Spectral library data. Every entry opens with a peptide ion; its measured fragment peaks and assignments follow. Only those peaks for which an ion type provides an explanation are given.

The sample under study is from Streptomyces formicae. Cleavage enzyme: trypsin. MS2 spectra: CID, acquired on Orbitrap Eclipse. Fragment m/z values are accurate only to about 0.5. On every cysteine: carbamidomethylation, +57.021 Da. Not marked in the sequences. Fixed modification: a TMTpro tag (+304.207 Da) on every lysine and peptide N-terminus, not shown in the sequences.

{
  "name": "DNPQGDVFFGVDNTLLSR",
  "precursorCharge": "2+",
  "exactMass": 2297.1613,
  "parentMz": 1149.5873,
  "peakList": [[420.2, 34, "b1"], [534.3, 42, "b2"], [703.3, 95, "y6"], [759.4, 15, "b4"], [818.4, 22, "y7"], [914.4, 10, "b6-NH3"], [931.4, 100, "b6"], [932.4, 69, "b6 iso1"], [940.4, 13, "y17^2"], [974.4, 20, "y9"], [1030.5, 33, "b7"], [1121.6, 30, "y10"], [1177.5, 39, "b8"], [1178.5, 27, "b8 iso1"], [1268.6, 36, "y11"], [1324.6, 20, "b9"], [1367.8, 72, "y12"], [1480.7, 14, "b11"], [1539.8, 18, "y14"], [1595.7, 41, "b12"], [1764.9, 21, "y16"], [1861.8, 10, "y17-NH3"], [1878.9, 29, "y17"]]
}
Match confidence: near certain

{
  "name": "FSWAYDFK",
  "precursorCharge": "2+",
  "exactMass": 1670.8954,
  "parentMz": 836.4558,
  "peakList": [[451.3, 25, "y1"], [452.3, 27, "b1"], [539.2, 10, "b2"], [598.4, 72, "y2"], [695.5, 16, "y3-H2O"], [713.4, 28, "y3"], [725.4, 13, "b3"], [796.4, 32, "b4"], [827.4, 23, "precursor-H2O^2"], [876.4, 21, "y4"], [947.4, 22, "y5"], [959.5, 21, "b5"], [1074.5, 100, "b6"], [1133.6, 19, "y6"], [1220.7, 42, "y7"]]
}
Match confidence: near certain

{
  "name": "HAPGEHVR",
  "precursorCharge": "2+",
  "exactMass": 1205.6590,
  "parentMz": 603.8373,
  "peakList": [[411.2, 13, "y3"], [442.2, 14, "b1"], [513.4, 19, "b2"], [594.8, 100, "precursor-H2O^2"], [694.4, 20, "y6"], [765.4, 18, "y7"], [796.4, 8, "b5"], [1032.6, 5, "b7"]]
}
Match confidence: near certain

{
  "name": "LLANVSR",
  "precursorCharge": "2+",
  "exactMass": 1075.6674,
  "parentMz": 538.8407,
  "peakList": [[175.1, 12, "y1"], [245.1, 9, "y2-NH3"], [344.1, 5, "y3-NH3"], [390.2, 6, "a1"], [418.3, 37, "b1"], [457.3, 6, "y4-H2O"], [529.9, 100, "precursor-H2O^2"], [531.4, 18, "b2"], [546.3, 11, "y5"], [602.4, 15, "b3"], [659.3, 43, "y6"], [716.5, 36, "b4"], [787.5, 4, "a5"], [815.5, 43, "b5"], [884.5, 6, "b6-H2O"], [902.5, 46, "b6"], [903.6, 4, "b6 iso1"]]
}
Match confidence: near certain